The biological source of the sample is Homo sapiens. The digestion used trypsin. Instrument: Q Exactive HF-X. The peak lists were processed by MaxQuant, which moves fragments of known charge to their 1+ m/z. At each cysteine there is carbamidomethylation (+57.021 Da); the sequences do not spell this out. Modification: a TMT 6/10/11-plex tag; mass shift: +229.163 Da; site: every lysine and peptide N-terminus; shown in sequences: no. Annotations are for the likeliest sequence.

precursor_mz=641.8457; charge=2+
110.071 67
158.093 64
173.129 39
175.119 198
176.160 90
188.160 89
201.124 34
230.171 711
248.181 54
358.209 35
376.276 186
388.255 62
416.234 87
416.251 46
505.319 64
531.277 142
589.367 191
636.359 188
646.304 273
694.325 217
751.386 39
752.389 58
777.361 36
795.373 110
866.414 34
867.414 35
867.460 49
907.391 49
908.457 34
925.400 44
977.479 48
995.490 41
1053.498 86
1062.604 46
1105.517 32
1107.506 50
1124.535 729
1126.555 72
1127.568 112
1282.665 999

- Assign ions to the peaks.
  158.093 → y1-NH3
175.119 → y1
230.171 → cleaved tag
358.209 → y3-NH3
416.234 → b2
589.367 → y5
694.325 → b4
777.361 → b5-H2O
795.373 → b5
867.460 → y7
908.457 → b6
977.479 → b7-H2O
995.490 → b7

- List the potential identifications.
  ADYDTLSLR
Posterior probability: 99%

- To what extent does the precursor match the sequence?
  The calculated m/z equals 641.8457; accordingly, the error equals +0.1 ppm.